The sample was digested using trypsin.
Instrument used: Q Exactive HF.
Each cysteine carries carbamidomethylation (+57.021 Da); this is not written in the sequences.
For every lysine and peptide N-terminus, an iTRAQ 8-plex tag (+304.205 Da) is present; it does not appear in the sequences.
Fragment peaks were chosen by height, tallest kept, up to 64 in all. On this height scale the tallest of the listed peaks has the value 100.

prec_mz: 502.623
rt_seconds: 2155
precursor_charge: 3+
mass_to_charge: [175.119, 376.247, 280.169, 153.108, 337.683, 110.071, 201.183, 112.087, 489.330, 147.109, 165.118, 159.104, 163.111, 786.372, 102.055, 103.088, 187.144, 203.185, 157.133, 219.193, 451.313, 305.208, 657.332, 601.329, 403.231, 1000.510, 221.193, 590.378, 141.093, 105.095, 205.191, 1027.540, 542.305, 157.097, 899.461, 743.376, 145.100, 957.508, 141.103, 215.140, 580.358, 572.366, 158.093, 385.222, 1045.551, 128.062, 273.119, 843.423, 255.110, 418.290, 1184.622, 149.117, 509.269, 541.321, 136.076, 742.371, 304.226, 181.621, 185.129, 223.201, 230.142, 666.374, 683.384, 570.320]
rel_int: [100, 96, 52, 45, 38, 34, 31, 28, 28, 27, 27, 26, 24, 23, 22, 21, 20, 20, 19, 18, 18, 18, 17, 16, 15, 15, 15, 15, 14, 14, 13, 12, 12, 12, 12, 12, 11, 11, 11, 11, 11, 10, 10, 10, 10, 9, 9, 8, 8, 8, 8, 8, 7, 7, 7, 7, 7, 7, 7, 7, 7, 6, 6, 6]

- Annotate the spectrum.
  y1 +R 175.119 | y3 +LD 403.231 | y4²⁺ +R 280.169 | y5²⁺ +D 337.683 | y8²⁺ +TLE 509.269 | b1 +A 376.247 | b2 +I 489.330 | b3 +T 590.378 | b9²⁺ 666.374 | y1-NH3 158.093 | y2-NH3 273.119 | y3-H2O 385.222 | y4-H2O 541.321 | y4-NH3 542.305 | y5-NH3 657.332 | y6-NH3 786.372 | y7-NH3 899.461 | y8-NH3 1000.510 | b3-H2O 572.366 | int IT-CO 187.144 | int IT 215.140 | imm. E 102.055 | imm. R-NH3 112.087

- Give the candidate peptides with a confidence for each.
  #1 AITLEDRLDR | 99%